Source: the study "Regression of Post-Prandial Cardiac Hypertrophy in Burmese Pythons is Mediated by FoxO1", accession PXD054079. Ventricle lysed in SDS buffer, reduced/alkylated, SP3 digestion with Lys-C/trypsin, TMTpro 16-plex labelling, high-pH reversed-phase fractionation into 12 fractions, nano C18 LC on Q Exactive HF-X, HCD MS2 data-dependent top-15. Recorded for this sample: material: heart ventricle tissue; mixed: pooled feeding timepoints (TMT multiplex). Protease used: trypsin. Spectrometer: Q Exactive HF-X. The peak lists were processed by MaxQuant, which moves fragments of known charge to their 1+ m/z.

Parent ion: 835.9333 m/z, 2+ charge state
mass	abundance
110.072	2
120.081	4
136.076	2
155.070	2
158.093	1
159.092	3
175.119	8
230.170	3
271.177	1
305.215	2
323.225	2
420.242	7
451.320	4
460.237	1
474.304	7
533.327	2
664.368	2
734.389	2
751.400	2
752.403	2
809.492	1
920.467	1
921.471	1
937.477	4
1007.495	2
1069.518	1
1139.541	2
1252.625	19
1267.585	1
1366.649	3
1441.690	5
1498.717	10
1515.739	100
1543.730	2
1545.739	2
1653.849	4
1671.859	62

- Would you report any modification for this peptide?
  Affirmative: a TMTpro tag on the N-terminus.

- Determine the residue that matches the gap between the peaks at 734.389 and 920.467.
  They sit 186.078 apart, and that matches tryptophan (W) (residue mass 186.079).

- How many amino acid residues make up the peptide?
  Peptide length = 11 residues.

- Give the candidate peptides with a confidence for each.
  (+304.21)-DLMSWMESVIR
Probability: 99%

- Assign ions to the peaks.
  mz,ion
175.119,y1
474.304,y4
734.389,y6
920.467,y7
1007.495,y8
420.242,b1
533.327,b2
664.368,b3
751.400,b4
937.477,b5
158.093,y1-17
271.177,y2-17
159.092,imm W
305.215,whole tag
921.471,y7+i

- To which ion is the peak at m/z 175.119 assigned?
  m/z 175.119 is due to y1, that is, the last residue (R), charge 1+.